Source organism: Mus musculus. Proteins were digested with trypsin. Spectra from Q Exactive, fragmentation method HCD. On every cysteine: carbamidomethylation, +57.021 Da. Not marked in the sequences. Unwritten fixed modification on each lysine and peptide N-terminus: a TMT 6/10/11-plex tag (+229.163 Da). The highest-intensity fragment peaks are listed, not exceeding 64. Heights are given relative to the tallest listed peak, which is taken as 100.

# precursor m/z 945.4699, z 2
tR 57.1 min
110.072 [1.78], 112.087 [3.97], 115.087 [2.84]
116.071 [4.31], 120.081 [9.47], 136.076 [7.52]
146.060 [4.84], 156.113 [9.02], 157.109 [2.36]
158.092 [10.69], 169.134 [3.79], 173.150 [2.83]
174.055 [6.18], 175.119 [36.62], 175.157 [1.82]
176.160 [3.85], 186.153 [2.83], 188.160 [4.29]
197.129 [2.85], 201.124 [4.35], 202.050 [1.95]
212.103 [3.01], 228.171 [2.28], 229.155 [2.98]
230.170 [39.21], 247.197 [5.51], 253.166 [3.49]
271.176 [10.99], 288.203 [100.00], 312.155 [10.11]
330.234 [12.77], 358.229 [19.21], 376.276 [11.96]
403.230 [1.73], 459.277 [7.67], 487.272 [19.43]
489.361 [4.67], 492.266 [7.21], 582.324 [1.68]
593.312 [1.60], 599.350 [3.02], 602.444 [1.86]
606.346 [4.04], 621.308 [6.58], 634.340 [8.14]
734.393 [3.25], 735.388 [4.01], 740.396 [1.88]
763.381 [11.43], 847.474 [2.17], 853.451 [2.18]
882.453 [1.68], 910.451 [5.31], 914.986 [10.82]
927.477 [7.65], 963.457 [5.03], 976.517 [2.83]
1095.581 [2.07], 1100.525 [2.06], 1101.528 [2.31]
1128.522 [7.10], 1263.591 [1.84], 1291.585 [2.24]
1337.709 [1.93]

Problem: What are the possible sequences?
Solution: QEFEFW[Dioxidation]YPVDLR
Certainty: strong, 90%

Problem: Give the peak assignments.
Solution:
288.203	y2
230.170	cleaved tag
175.119	y1
487.272	b2
358.229	b1
330.234	a1
763.381	b4
271.176	y2-NH3
158.092	y1-NH3
312.155	internal-PVD
120.081	imm F
634.340	b3
459.277	a2
136.076	imm Y
1128.522	b6
910.451	b5
963.457	y7-NH3
606.346	a3
735.388	a4
112.087	imm R-NH3
169.134	internal-PV-CO
599.350	y5
197.129	internal-PV
157.109	y1-H2O
1101.528	a6 iso1
1291.585	b7
1100.525	a6
1263.591	a7
403.230	y3
582.324	y5-NH3
882.453	a5

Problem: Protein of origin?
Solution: Leucine--tRNA ligase, cytoplasmic (Lars1, Q8BMJ2), residues 662 to 673.

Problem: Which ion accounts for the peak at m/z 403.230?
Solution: The peak at m/z 403.230 is assigned to y3, which represents the last 3 residues (DLR), charge 1+.